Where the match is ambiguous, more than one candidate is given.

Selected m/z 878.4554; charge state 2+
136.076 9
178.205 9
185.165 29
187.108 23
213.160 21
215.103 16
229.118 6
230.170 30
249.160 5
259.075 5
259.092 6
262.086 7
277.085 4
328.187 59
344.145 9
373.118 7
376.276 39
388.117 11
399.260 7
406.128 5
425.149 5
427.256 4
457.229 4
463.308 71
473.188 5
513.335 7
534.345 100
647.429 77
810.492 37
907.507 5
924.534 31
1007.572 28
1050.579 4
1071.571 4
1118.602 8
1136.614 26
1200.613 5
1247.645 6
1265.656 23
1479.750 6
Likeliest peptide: LVDVEEM(+15.99)NYLASK(+229.16)
Posterior probability: 0.99
PTMs: oxidation on M7 and a TMT 6/10/11-plex tag on K13
Elemental formula: C74[13C]4H127N16[15N]O26S
Theoretical neutral mass: 1754.8963 Da
Intensity explained: 93%
Cleavages seen: 11 of 12
Peaks accounted for: imm. Y (136.076); a2 (185.165); int VD-CO (187.108); b2 (213.160); int VD (215.103); int VE (229.118); intact tag (230.170); int EM(+15.99)-H2O (259.075); int EE (259.092); int M(+15.99)N (262.086); int EM(+15.99) (277.085); b3 (328.187); int DVE (344.145); y1 (376.276); int EEM(+15.99)-H2O (388.117); a4 (399.260); int EEM(+15.99) (406.128); int M(+15.99)NY (425.149); b4 (427.256); y2 (463.308); int DVEE (473.188); y3 (534.345); y4 (647.429); y5 (810.492); y6-NH3 (907.507); y6 (924.534); y7-CH4SO (1007.572); y7 (1071.571); y8-CH4SO (1136.614); y8 (1200.613); y9-CH4SO (1265.656); y11-CH4SO (1479.750)

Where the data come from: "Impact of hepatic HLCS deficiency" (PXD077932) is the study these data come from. The sample derives from Mus musculus. Sample conditions: run type: fraction series; material: liver; genotype: Hlcs floxed; time: 24 h fasted; tmt mix: eGFP-injected control and iCre-injected Hlcs liver knockout; fraction: 18. Proteins were cut into peptides with trypsin. Setup: Orbitrap Fusion Lumos, HCD.